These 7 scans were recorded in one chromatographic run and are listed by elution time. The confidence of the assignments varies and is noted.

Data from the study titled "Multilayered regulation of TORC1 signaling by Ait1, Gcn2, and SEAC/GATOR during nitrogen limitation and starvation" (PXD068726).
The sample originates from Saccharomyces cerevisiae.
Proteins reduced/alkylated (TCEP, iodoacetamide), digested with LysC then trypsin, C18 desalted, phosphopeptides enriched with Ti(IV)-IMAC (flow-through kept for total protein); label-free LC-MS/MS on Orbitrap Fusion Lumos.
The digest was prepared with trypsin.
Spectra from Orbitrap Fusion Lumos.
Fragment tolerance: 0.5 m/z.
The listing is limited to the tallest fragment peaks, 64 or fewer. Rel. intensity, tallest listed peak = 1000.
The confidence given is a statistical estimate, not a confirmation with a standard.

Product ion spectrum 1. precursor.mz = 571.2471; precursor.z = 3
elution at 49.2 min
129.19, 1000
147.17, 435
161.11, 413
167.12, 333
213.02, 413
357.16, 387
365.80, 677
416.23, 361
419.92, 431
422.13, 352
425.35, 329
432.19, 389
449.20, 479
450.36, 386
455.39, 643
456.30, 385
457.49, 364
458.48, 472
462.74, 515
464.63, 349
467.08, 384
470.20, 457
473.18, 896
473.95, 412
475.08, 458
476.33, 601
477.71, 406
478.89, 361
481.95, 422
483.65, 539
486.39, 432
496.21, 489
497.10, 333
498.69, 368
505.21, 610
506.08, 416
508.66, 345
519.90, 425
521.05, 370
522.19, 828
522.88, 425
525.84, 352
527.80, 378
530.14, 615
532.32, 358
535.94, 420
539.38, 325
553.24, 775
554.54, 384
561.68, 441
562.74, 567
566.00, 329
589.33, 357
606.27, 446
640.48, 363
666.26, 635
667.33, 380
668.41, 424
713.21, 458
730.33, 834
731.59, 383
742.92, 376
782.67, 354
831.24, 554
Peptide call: TSQSS[Phospho]PNVTPSHM[Oxidation]SR
Confidence: possible, 45%
Competing matches: TSQS[Phospho]SPNVTPSHM[Oxidation]SR (unlikely, 25%); TS[Phospho]QSSPNVTPSHM[Oxidation]SR (unlikely, 10%); T[Phospho]SQSSPNVTPSHM[Oxidation]SR (unlikely, 10%)
Explained peaks for the first candidate: [(161.11, "a2"), (416.23, "y7^2"), (522.88, "y9^2"), (730.33, "y6"), (831.24, "y7")]

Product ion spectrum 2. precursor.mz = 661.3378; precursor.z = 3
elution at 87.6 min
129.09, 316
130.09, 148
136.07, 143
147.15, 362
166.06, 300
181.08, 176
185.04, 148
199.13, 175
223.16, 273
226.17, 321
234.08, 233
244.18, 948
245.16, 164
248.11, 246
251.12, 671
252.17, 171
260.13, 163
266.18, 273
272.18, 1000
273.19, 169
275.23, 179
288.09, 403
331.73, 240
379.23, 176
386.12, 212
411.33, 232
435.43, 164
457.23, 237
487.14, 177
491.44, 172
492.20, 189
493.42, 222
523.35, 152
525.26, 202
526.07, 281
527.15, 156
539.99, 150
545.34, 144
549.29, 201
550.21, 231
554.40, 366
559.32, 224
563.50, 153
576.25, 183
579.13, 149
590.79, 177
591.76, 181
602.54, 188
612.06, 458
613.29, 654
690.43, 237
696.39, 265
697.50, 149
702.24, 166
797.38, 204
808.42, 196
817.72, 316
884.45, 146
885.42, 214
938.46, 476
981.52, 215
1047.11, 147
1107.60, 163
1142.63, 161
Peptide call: IHKPTISGS[Phospho]PSTFGTFPK
Confidence: probable, 90%
Competing matches: IHKPTIS[Phospho]GSPSTFGTFPK (unlikely, 5%)
Share of listed intensity explained: 37% | Bond coverage: 10 of 17
Explained peaks for the first candidate: [(129.09, "y1-H2O"), (147.15, "y1"), (223.16, "a2"), (226.17, "y2-H2O"), (244.18, "y2"), (251.12, "b2"), (275.23, "y5^2"), (379.23, "b3"), (491.44, "y9^2"), (492.20, "y4 or b9-H2O^2"), (549.29, "y5"), (554.40, "y11-H3PO4^2"), (559.32, "b5-H2O"), (690.43, "b6"), (696.39, "y6"), (697.50, "y6 iso1"), (797.38, "y7"), (817.72, "y16-H3PO4^2"), (884.45, "y8"), (981.52, "y9"), (1107.60, "y11-H3PO4")]

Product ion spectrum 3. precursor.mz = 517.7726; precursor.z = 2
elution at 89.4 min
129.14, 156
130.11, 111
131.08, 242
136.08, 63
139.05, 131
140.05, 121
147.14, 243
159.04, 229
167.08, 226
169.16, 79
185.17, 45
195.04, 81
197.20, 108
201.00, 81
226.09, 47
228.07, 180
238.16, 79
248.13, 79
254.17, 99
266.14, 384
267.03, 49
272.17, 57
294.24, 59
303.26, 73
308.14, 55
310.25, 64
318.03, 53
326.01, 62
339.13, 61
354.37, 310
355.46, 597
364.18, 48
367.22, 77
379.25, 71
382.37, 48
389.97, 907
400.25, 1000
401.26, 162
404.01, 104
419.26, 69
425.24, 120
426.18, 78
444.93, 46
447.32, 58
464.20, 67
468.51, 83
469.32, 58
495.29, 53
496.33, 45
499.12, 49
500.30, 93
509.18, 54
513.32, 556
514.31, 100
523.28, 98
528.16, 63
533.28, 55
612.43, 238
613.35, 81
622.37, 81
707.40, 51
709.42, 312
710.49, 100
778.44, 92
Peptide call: SAS[Phospho]PVLPGVK
Confidence: confident, 98%
Share of listed intensity explained: 60% | Bond coverage: 7 of 9
Explained peaks: [(129.14, "y1-H2O"), (131.08, "a2"), (147.14, "y1"), (159.04, "b2"), (228.07, "b3-H3PO4"), (303.26, "y3"), (308.14, "b3-H2O"), (326.01, "b3"), (355.46, "y7^2"), (389.97, "y8-H3PO4^2"), (400.25, "y4"), (401.26, "y4 iso1"), (425.24, "y9-H3PO4^2"), (495.29, "y5-H2O"), (513.32, "y5"), (514.31, "y5 iso1"), (612.43, "y6"), (613.35, "y6 iso1"), (709.42, "y7"), (710.49, "y7 iso1"), (778.44, "y8-H3PO4")]

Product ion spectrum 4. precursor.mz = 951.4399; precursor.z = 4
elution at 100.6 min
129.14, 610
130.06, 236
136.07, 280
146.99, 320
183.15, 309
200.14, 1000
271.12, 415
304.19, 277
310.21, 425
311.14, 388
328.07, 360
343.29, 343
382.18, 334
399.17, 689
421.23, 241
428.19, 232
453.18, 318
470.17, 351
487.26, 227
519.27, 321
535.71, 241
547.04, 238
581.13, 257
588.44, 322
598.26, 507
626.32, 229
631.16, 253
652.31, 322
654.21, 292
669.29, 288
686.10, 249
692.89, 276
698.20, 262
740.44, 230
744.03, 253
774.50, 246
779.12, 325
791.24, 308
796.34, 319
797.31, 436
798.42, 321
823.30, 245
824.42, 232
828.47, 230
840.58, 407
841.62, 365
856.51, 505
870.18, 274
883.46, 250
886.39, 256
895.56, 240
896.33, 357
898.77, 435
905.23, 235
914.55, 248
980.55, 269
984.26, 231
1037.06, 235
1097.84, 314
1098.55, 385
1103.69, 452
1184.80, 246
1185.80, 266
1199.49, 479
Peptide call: AQAQAQAQAQSQAQTSIEALT[Phospho]PTEATNQSDTNEYK
Confidence: possible, 40%
Competing matches: AQAQAQAQAQSQAQTSIEALTPT[Phospho]EATNQSDTNEYK (unlikely, 15%); AQAQAQAQAQS[Phospho]QAQTSIEALTPTEATNQSDTNEYK (unlikely, 15%); AQAQAQAQAQSQAQTS[Phospho]IEALTPTEATNQSDTNEYK (unlikely, 10%)
Explained peaks for the first candidate: [(129.14, "y1-H2O"), (136.07, "Y immonium"), (146.99, "y1"), (200.14, "b2"), (271.12, "b3"), (310.21, "y2"), (399.17, "b4"), (421.23, "y3-H2O"), (470.17, "b5"), (598.26, "b6"), (654.21, "y5"), (669.29, "b7"), (797.31, "b8"), (856.51, "b17^2 or y7"), (984.26, "y8"), (1098.55, "y9"), (1103.69, "b21^2"), (1199.49, "y10")]

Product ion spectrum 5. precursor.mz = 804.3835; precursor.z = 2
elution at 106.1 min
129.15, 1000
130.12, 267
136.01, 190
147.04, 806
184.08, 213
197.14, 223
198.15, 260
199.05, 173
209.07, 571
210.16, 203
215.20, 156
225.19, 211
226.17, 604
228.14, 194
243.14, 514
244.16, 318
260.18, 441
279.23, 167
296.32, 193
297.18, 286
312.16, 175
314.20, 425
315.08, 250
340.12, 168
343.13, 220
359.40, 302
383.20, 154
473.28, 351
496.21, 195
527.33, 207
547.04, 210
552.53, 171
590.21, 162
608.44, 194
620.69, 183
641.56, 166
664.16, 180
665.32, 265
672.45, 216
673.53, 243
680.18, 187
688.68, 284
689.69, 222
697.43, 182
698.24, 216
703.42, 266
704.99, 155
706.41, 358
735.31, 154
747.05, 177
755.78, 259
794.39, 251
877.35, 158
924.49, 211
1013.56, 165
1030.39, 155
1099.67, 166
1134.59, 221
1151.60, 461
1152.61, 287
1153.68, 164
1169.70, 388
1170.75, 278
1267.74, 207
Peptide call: NKAS[Phospho]SSS[Phospho]LSLNVLK
Confidence: unlikely, 20%
Competing matches: NKAS[Phospho]SS[Phospho]SLSLNVLK (unlikely, 15%); NKAS[Phospho]S[Phospho]SSLSLNVLK (unlikely, 15%); NKASSS[Phospho]S[Phospho]LSLNVLK (unlikely, 10%)
Explained peaks for the first candidate: [(129.15, "y1-H2O"), (147.04, "y1"), (215.20, "a2"), (225.19, "b2-H2O"), (226.17, "b2-NH3"), (243.14, "b2"), (260.18, "y2"), (297.18, "b3-NH3"), (314.20, "b3"), (359.40, "y3"), (383.20, "b4-H3PO4"), (473.28, "y4"), (673.53, "y6"), (1151.60, "b11-H3PO4"), (1152.61, "b11-H3PO4 iso1")]

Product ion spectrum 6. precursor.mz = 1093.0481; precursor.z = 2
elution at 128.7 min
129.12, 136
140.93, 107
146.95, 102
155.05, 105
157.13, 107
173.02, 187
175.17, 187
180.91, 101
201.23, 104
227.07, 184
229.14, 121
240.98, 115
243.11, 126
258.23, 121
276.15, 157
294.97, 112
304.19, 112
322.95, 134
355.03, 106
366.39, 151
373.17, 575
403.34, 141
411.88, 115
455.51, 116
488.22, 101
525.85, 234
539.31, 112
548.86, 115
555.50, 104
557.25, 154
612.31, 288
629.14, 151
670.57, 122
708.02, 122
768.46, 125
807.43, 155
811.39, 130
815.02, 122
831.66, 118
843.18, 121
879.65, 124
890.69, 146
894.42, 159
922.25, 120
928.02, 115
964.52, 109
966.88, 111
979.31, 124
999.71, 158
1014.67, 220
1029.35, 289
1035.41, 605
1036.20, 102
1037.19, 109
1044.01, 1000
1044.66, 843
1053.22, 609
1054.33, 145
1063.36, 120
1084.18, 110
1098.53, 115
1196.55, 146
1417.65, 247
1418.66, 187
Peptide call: RFS[Phospho]PSLPSAVSFTVPEVER
Confidence: likely, 80%
Competing matches: RFSPS[Phospho]LPSAVSFTVPEVER (unlikely, 20%)
Explained peaks for the first candidate: [(129.12, "a1"), (157.13, "y1-H2O"), (175.17, "y1"), (276.15, "a2"), (304.19, "y2 or b2"), (373.17, "b3-H3PO4"), (403.34, "y3"), (557.25, "b5-H3PO4"), (612.31, "y5-NH3"), (629.14, "y5"), (768.46, "b6"), (811.39, "y7-H2O"), (843.18, "b16-H3PO4^2"), (1044.01, "prec-H3PO4^2"), (1063.36, "y9"), (1084.18, "prec-H2O^2"), (1417.65, "y13"), (1418.66, "y13 iso1")]

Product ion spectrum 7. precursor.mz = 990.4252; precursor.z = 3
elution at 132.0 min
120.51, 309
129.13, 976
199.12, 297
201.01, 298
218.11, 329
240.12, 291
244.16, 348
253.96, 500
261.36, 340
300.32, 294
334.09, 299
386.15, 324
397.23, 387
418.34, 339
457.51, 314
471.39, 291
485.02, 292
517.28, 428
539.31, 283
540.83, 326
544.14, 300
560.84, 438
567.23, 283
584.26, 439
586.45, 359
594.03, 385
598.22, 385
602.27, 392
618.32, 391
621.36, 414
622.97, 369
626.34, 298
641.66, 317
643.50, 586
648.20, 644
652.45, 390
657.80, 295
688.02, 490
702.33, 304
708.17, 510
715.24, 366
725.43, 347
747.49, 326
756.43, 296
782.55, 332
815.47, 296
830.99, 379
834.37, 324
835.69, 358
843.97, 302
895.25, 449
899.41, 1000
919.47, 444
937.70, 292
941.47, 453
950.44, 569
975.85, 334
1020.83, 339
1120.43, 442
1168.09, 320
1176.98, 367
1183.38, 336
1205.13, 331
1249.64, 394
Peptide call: KPSSAFESDC[Carbamidomethyl]S[Phospho]DTEVETELEMVAEKA
Confidence: possible, 45%
Competing matches: KPSSAFESDC[Carbamidomethyl]SDT[Phospho]EVETELEMVAEKA (unlikely, 20%); KPSSAFES[Phospho]DC[Carbamidomethyl]SDTEVETELEMVAEKA (unlikely, 20%)
Explained peaks for the first candidate: [(201.01, "y2-NH3 or b4^2"), (218.11, "y2"), (418.34, "y4"), (471.39, "b5"), (517.28, "y5"), (618.32, "b6"), (648.20, "y6"), (834.37, "b8"), (975.85, "b17^2"), (1120.43, "y10"), (1249.64, "y11")]